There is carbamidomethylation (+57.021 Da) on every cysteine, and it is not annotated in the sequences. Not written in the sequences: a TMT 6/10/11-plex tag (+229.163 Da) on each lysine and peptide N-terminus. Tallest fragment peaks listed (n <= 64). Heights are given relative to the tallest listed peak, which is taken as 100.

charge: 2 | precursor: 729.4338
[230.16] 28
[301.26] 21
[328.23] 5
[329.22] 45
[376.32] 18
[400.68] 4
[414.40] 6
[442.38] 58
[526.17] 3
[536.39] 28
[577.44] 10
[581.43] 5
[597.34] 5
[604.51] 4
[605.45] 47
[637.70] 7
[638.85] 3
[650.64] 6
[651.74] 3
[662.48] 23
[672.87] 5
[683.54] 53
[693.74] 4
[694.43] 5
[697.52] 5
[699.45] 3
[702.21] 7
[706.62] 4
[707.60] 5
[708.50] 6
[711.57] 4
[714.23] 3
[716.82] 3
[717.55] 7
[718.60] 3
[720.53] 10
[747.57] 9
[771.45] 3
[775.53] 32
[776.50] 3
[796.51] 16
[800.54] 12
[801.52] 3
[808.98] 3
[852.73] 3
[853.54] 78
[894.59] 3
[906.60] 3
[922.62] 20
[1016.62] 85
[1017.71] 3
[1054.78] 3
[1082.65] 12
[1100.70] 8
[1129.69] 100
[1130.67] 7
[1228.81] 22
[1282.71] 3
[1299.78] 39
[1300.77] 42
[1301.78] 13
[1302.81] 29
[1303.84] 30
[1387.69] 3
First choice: VLYGLFCK
P(correct): 99%
Other contenders: none close
PTMs: only the fixed ones
Mass error: +0.9 ppm
Bond coverage: 7 of 7
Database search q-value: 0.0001
Protein match: Gamma-parvin (PARVG, Q9HBI0)
Position in protein: 308-315
Precursor neutral mass: 1456.853 Da
Annotation:
[230.16] 28 "unassigned"
[301.26] 21 "a1"
[328.23] 5 "unassigned"
[329.22] 45 "b1"
[376.32] 18 "y1"
[400.68] 4 "unassigned"
[414.40] 6 "a2"
[442.38] 58 "b2"
[526.17] 3 "unassigned"
[536.39] 28 "y2"
[577.44] 10 "a3"
[581.43] 5 "unassigned"
[597.34] 5 "unassigned"
[604.51] 4 "unassigned"
[605.45] 47 "b3"
[637.70] 7 "unassigned"
[638.85] 3 "unassigned"
[650.64] 6 "unassigned"
[651.74] 3 "unassigned"
[662.48] 23 "b4"
[672.87] 5 "unassigned"
[683.54] 53 "y3"
[693.74] 4 "unassigned"
[694.43] 5 "unassigned"
[697.52] 5 "unassigned"
[699.45] 3 "unassigned"
[702.21] 7 "unassigned"
[706.62] 4 "unassigned"
[707.60] 5 "unassigned"
[708.50] 6 "unassigned"
[711.57] 4 "unassigned"
[714.23] 3 "unassigned"
[716.82] 3 "unassigned"
[717.55] 7 "unassigned"
[718.60] 3 "unassigned"
[720.53] 10 "precursor-H2O^2"
[747.57] 9 "a5"
[771.45] 3 "unassigned"
[775.53] 32 "b5"
[776.50] 3 "b5+i"
[796.51] 16 "y4"
[800.54] 12 "unassigned"
[801.52] 3 "unassigned"
[808.98] 3 "unassigned"
[852.73] 3 "unassigned"
[853.54] 78 "y5"
[894.59] 3 "a6"
[906.60] 3 "unassigned"
[922.62] 20 "b6"
[1016.62] 85 "y6"
[1017.71] 3 "y6+i"
[1054.78] 3 "unassigned"
[1082.65] 12 "b7"
[1100.70] 8 "unassigned"
[1129.69] 100 "y7"
[1130.67] 7 "y7+i"
[1228.81] 22 "unassigned"
[1282.71] 3 "unassigned"
[1299.78] 39 "unassigned"
[1300.77] 42 "unassigned"
[1301.78] 13 "unassigned"
[1302.81] 29 "unassigned"
[1303.84] 30 "unassigned"
[1387.69] 3 "unassigned"

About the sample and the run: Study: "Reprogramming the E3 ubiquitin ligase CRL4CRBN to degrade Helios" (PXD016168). Source organism: Homo sapiens. Sample details: run type: fraction series; strain: Jurkat; material: cells; health: T-cell acute lymphoblastic leukemia cell line; time: 4 hours; tmt channels: vehicle (DMSO) x3, ALV1 1 µM, ALV2 1 µM; fraction: 8. Digest: trypsin. Which instrument and fragmentation? Orbitrap Fusion Lumos and CID. Fragment masses are of low resolution, good to about 0.5 m/z.